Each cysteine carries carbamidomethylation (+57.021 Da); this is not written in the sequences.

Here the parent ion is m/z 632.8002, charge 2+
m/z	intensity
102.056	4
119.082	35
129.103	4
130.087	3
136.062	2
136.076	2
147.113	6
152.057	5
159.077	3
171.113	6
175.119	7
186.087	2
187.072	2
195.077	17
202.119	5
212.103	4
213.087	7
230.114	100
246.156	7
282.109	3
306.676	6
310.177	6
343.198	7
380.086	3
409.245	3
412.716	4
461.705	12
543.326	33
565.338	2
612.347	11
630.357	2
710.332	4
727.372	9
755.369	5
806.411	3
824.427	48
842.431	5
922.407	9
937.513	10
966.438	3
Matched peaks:
ion	m/z
y1	175.119
a2	202.119
b2-H2O	212.103
b2-NH3	213.087
b2	230.114
y2	246.156
y6-H3PO4++	306.676
b3	343.198
internal PDS(+79.97)	380.086
y8-H3PO4++	412.716
y8++	461.705
y5	543.326
y6-H3PO4	612.347
y6	710.332
y7-H3PO4	727.372
y8-H3PO4	824.427
y8	922.407
y9-H3PO4	937.513
Rank 1: TQLPDS(+79.97)PSIAR
Confidence: 99%
Molecular formula: C50H86N15O21P; Monoisotopic mass: 1263.5860 Da; Precursor mass error: -0.1 ppm; Bond coverage: 6 of 10; Source protein: Uncharacterized protein (NCU06851, Q1K8K3); Position in protein: 373-383; Observed mass: 1263.586 Da; Residues the ladder does not order: T1-Q2, P4-D5, P7-I9

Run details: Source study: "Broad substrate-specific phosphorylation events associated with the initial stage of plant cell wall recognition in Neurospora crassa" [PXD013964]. Species sampled: Neurospora crassa. Enzyme used for proteolysis: trypsin. These spectra were measured on Q Exactive.